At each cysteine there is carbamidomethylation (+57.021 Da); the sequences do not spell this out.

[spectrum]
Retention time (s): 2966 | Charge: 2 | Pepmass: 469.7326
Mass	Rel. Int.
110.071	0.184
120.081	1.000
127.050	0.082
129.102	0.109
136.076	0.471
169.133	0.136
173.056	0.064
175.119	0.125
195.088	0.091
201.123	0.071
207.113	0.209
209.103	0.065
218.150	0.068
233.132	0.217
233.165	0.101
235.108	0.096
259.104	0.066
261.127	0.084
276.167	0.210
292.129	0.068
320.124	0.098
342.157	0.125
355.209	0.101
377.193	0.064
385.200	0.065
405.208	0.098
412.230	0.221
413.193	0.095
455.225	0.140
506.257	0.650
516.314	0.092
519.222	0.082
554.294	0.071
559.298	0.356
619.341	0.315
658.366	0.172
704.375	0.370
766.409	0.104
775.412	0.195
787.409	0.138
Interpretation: GDFLTETR
Est. probability: 99%
PTMs: none
Residues the ladder does not order: G1-D2
Fragment ions: 120.081 imm(F); 506.257 y(4); 619.341 y(5); 276.167 y(2); 175.119 y(1); 766.409 y(6); 320.124 b(3); 405.208 y(3); 292.129 a(3); 173.056 b(2)
Likely co-fragmented peptide: M[+15.9949]LSGGGVEVFGHAK, charge 3, m/z 468.90; its peaks: 218.150 y(2); 261.127 b(2); 355.209 y(3); 412.230 y(4); 519.222 b(6); 559.298 y(5); 658.366 y(6); 787.409 y(7)

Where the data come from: Cleaved with trypsin. Fragmentation by HCD; spectra measured on Orbitrap Exploris 480.